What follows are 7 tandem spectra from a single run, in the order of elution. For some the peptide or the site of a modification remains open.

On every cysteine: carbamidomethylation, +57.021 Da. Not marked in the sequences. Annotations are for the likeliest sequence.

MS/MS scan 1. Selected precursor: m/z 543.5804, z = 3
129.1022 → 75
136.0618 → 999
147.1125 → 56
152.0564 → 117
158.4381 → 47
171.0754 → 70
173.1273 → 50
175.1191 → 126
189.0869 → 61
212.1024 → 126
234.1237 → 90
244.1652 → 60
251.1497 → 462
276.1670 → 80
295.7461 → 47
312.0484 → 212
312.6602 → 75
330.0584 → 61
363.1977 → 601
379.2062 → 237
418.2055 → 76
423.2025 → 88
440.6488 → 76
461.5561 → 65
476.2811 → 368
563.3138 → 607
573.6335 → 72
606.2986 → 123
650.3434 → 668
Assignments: 171.0754 int. ST-H2O | 175.1191 y1 | 189.0869 int. ST | 251.1497 b2 | 276.1670 y2 | 312.6602 b6++ | 363.1977 y3 | 379.2062 b3 | 476.2811 y4 | 563.3138 y5 | 606.2986 b6-H2O | 650.3434 y6
Top hit: LHQSASS[Phospho]STSSLSTR (very low, 25%); LHQSAS[Phospho]SSTSSLSTR (very low, 25%); LHQSASSS[Phospho]TSSLSTR (very low, 20%); LHQS[Phospho]ASSSTSSLSTR (very low, 20%)
Localization is not certain.
Species: Homo sapiens

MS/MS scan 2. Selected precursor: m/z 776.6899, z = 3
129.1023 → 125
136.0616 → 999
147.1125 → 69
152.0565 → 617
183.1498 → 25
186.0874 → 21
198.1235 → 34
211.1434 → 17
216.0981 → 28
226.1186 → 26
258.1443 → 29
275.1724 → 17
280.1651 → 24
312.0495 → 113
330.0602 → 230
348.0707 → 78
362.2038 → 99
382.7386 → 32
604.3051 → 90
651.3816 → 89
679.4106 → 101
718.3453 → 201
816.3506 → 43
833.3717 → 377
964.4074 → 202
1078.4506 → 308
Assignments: 129.1023 y1-H2O | 147.1125 y1 | 226.1186 b2-H2O | 258.1443 y2-NH3 | 275.1724 y2 | 362.2038 y3 | 382.7386 b7-H3PO4++ | 604.3051 y5 | 651.3816 b6-H3PO4 | 718.3453 y6 | 816.3506 y7-NH3 | 833.3717 y7 | 964.4074 y8 | 1078.4506 y9
Top hit: DKKS[Phospho]PLIESTANMDNNQSQK (fairly high, 95%)
PTMs: phosphorylation on S4 | Precursor error: +0.6 ppm | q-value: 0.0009 | Species: Homo sapiens

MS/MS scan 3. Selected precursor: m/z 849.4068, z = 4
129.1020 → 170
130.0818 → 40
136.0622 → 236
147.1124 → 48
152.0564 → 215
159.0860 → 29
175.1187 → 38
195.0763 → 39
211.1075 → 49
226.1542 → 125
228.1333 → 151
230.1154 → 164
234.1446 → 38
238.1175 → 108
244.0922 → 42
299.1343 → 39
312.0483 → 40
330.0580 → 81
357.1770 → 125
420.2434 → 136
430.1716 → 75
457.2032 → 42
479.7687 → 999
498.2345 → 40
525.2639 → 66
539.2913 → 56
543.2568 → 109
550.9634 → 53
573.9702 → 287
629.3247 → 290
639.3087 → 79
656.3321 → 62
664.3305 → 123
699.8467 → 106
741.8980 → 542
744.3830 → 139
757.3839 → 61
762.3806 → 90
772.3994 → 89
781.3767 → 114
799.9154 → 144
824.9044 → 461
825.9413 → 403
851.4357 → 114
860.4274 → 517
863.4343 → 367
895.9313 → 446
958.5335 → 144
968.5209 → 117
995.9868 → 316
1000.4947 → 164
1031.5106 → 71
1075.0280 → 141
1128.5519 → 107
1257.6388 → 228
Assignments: 129.1020 y1-H2O | 147.1124 y1 | 211.1075 b2-NH3 | 226.1542 int. PK | 228.1333 b2 | 234.1446 y2 | 244.0922 int. NE | 357.1770 b3 | 420.2434 y4 | 430.1716 int. NEW | 479.7687 y9++ | 525.2639 int. PKPSD | 543.2568 b4 | 550.9634 y16+++ | 629.3247 y12++ | 639.3087 b5-NH3 | 656.3321 b5 | 741.8980 y14++ | 757.3839 b6 | 824.9044 parent-H3PO4++++ | 825.9413 y16++ | 958.5335 y9 | 968.5209 b8-H3PO4 | 1257.6388 y12
Top hit: INEWLTKT[Phospho]PDGNKS[Phospho]PAPKPSDLRPGDVSSK (fairly high, 85%)
PTMs: phosphorylation on T8 and phosphorylation on S14 | Precursor error: -0.8 ppm | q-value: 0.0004 | Species: Homo sapiens

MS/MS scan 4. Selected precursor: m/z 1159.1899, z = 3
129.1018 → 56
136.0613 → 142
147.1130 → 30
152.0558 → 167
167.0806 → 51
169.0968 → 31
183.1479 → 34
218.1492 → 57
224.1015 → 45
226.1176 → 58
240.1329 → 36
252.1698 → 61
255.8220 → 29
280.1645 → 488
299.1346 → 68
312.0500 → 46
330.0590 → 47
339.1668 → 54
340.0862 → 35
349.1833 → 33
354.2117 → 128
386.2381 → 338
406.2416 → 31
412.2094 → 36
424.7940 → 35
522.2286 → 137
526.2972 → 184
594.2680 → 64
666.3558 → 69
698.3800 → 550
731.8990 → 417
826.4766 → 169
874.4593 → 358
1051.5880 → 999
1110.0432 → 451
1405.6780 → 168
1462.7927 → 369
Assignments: 129.1018 y1-H2O | 147.1130 y1 | 169.0968 int. PA | 218.1492 y2 | 226.1176 int. PQ | 240.1329 int. PAA | 299.1346 int. PSN | 339.1668 b4-H3PO4 | 340.0862 b3 | 354.2117 int. PQK | 386.2381 y4 | 526.2972 y10++ | 666.3558 int. PQKPSQ | 698.3800 y7 | 731.8990 y14++ | 826.4766 y8 | 874.4593 y17++ | 1051.5880 y10 | 1462.7927 y14
Top hit: ATS[Phospho]PLCTSTASMVSSS[Phospho]PSTPSNIPQKPSQPAAK (very low, 30%); ATS[Phospho]PLCTSTASMVS[Phospho]SSPSTPSNIPQKPSQPAAK (very low, 10%); ATS[Phospho]PLCTSTASMVSS[Phospho]SPSTPSNIPQKPSQPAAK (very low, 5%); ATS[Phospho]PLCTSTAS[Phospho]MVSSSPSTPSNIPQKPSQPAAK (very low, 5%)
Localization is not certain.

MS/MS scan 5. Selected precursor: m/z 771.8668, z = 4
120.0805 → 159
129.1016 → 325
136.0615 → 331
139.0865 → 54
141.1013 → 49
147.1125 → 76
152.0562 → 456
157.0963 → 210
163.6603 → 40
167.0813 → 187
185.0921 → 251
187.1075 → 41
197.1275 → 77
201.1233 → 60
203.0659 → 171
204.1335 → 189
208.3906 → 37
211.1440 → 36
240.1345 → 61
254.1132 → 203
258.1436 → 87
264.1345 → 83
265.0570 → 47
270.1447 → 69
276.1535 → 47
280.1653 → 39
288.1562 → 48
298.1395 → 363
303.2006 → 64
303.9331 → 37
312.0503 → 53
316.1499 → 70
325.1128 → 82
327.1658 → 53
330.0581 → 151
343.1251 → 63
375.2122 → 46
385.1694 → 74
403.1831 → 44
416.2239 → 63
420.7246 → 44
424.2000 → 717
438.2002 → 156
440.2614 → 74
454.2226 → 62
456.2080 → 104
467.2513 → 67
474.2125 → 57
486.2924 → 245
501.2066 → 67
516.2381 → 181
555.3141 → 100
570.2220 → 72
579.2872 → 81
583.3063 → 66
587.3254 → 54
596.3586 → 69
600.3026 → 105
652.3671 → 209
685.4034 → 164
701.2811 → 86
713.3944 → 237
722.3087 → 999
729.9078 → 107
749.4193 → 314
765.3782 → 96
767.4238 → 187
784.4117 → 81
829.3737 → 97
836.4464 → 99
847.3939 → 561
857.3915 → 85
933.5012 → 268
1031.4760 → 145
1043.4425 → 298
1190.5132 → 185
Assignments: 129.1016 y1-H2O | 147.1125 y1 | 203.0659 b2 | 258.1436 y2-H2O | 276.1535 y2 | 288.1562 a3 | 298.1395 b3-H2O | 316.1499 b3 | 375.2122 y7-H3PO4++ | 385.1694 b4-H2O | 403.1831 b4 | 424.2000 y7++ | 456.2080 b5-H2O | 467.2513 y9-H3PO4++ | 474.2125 b5 | 486.2924 y4 | 516.2381 y9++ | 555.3141 y5-H3PO4 | 652.3671 y6-H3PO4 | 749.4193 y7-H3PO4 | 829.3737 y7-H2O | 836.4464 y8-H3PO4 | 847.3939 y7 | 933.5012 y9-H3PO4 | 1031.4760 y9
Top hit: DSISAVSSEKVS[Phospho]PSKSPSLSPSPPS[Phospho]PLEK (very low, 30%); DSISAVSSEKVSPSKSPSLS[Phospho]PSPPS[Phospho]PLEK (very low, 15%); DSISAVSSEKVSPSKS[Phospho]PSLSPSPPS[Phospho]PLEK (very low, 15%); DSISAVS[Phospho]SEKVSPSKSPSLSPSPPS[Phospho]PLEK (very low, 10%)
Localization is not certain.

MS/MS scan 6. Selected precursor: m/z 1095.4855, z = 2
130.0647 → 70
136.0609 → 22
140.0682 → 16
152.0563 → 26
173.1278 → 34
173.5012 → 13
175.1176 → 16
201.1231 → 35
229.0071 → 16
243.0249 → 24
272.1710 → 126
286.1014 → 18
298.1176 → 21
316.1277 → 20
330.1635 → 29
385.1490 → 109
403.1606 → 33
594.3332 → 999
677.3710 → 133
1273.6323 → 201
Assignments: 173.1278 int. SL-CO | 175.1176 y1 | 201.1231 int. SL | 272.1710 y2 | 298.1176 b2-H2O | 316.1277 b2 | 330.1635 int. SLE | 385.1490 b3-H2O | 403.1606 b3 | 594.3332 y5 | 677.3710 y6-H3PO4 | 1273.6323 y11-H3PO4
Top hit: EWSLESSPAQNWT[Phospho]PPQPR (fairly high, 90%)
PTMs: phosphorylation on T13 | Precursor error: -0.7 ppm | Species: Homo sapiens

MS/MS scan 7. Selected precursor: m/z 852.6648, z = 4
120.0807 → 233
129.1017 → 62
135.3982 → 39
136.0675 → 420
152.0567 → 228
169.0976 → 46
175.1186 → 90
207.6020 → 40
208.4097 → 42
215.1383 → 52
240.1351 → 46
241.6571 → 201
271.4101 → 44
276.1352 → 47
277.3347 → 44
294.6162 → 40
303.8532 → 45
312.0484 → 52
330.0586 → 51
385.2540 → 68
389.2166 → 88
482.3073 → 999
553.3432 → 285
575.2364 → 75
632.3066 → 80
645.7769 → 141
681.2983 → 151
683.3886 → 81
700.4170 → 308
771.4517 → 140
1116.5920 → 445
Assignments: 120.0807 imm. F | 169.0976 int. PA | 175.1186 y1 | 240.1351 int. APA | 241.6571 y4++ | 276.1352 int. AFG | 385.2540 y3 | 482.3073 y4 | 553.3432 y5 | 575.2364 b5 | 632.3066 b13-H3PO4++ | 645.7769 b12++ | 681.2983 b13++ | 683.3886 y6-NH3 | 700.4170 y6 | 771.4517 y7 | 1116.5920 y12
Top hit: GPS[Phospho]PRPPATAYDAPASAFGSSLLGSGGSAFAPPLR (fairly high, 85%)
PTMs: phosphorylation on S3 | Precursor error: -1.4 ppm | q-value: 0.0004 | Species: Homo sapiens

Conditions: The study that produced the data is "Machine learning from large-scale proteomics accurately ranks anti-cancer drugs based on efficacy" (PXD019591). Source species: Homo sapiens. Conditions of this sample: material: cancer cell line. Digested with trypsin. The measurements were made on Q Exactive Plus.